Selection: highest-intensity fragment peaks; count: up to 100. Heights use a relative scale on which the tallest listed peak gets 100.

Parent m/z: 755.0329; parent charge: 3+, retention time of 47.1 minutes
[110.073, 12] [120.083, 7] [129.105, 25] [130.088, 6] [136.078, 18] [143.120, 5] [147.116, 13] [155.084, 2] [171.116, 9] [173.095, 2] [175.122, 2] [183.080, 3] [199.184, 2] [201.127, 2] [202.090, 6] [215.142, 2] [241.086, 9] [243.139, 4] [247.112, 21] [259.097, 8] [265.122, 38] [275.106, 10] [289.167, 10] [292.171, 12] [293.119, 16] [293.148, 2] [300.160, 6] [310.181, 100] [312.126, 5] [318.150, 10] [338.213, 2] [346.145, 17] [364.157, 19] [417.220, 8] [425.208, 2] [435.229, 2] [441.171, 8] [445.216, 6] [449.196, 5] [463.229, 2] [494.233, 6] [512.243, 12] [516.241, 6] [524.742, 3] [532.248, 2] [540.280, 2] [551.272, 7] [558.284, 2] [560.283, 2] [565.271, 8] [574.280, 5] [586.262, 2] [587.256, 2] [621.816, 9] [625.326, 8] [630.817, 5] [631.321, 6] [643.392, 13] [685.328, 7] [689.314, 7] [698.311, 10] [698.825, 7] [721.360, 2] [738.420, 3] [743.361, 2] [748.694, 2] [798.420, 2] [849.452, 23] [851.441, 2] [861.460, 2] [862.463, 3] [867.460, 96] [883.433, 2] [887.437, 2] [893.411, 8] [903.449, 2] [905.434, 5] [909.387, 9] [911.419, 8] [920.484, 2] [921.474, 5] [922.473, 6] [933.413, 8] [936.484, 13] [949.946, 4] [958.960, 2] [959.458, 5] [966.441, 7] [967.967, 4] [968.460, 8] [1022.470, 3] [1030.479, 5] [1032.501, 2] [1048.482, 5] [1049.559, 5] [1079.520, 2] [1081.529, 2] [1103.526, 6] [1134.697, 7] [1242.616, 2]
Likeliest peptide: EYAVSSHHNVIC(cam)QLLSDYK
Estimated confidence: probable, 90%
Formula: C99H151N27O32S
Theoretical neutral mass: 2262.0739 Da
Precursor error: +1.3 ppm
Organism: Homo sapiens
Measured neutral mass: 2262.077 Da
Residues whose order the peaks leave open: E1-Y2, S5-H8, N9-Q13
Interpreted peaks: 110.073 -> imm H; 129.105 -> y1-H2O; 130.088 -> y1-NH3; 136.078 -> imm Y; 147.116 -> y1; 265.122 -> a2; 275.106 -> b2-H2O; 292.171 -> y2-H2O; 293.119 -> b2; 310.181 -> y2; 346.145 -> b3-H2O; 364.157 -> b3; 425.208 -> y3; 435.229 -> a4; 445.216 -> b4-H2O; 449.196 -> int(SSHH); 463.229 -> b4; 494.233 -> y4-H2O; 512.243 -> y4; 532.248 -> b5-H2O; 625.326 -> y5; 738.420 -> y6; 849.452 -> y7-NH3; 893.411 -> b8-H2O; 911.419 -> b8

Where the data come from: Sample origin: Homo sapiens. Enzymatic digestion was performed using trypsin. Peptide fragmentation: HCD.